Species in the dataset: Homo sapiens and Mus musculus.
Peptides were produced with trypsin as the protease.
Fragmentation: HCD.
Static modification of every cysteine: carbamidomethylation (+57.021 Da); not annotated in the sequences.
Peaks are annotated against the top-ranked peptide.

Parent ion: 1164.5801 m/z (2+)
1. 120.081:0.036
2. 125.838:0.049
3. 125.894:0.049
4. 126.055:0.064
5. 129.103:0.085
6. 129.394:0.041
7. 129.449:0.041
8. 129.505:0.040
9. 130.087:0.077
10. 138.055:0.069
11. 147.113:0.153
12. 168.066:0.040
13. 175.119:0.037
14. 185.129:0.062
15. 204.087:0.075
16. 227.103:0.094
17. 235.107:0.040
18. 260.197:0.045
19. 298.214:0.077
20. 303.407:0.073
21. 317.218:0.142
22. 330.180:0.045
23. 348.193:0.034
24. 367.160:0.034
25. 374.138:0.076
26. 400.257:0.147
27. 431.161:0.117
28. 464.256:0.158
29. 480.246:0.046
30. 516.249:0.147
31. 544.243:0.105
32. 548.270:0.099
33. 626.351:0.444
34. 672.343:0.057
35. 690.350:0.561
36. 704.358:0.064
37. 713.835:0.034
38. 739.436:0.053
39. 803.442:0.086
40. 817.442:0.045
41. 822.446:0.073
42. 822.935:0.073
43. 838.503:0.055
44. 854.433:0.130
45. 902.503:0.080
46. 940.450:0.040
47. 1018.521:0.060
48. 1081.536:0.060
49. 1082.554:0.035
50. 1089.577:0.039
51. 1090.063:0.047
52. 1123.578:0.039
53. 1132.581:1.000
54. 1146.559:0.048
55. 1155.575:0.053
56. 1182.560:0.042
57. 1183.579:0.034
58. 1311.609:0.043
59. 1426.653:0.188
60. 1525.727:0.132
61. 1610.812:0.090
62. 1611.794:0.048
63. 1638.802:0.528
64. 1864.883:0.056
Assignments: y1+ +K 147.113 | y2+ +I 260.197 | y3+ +G 317.218 | y4+ +M(ox) 464.256 | y6+ +PE 690.350 | y7+ +L 803.442 | y8+ +V 902.503 | y10+ +ED 1146.559 | y14++ 854.433 | b2+ +FS 235.107 | b3+ +I 348.193 | b8+ 940.450 | b10+ +LE 1182.560 | b11+ +E 1311.609 | b12+ +D 1426.653 | b12++ 713.835 | b13+ +V 1525.727 | b14+ +L 1638.802 | b16+ +PE 1864.883 | y1-H2O+ 129.103 | y1-NH3+ 130.087 | y4-CH4SO+ 400.257 | y6-CH4SO+ 626.351 | y6-H2O+ 672.343 | y7-CH4SO+ 739.436 | y8-CH4SO+ 838.503 | b3-H2O+ 330.180 | a14+ 1610.812 | precursor-CH4SO++ 1132.581 | precursor-H2O++ 1155.575 | int. IA 185.129 | int. PE 227.103 | int. PEM(ox) 374.138 | int. PEM(ox)G 431.161 | int. PEM(ox)GI 544.243 | immonium F 120.081
Peptide candidates:
1. FSIASDYRLEEDVLPEM(ox)GIK	99%
Mods: oxidation on M17 | Elemental formula: C103H162N24O35S | Theoretical neutral mass: 2327.1355 Da | Precursor mass error: +4.4 ppm | Intensity explained: 76% | Backbone bonds with an ion: 13 of 19 | Protein's organism: Mus musculus | Observed mass: 2327.146 Da | Residues the ladder does not order: F1-S2, A4-D6, Y7-R8, L9-E10, P15-E16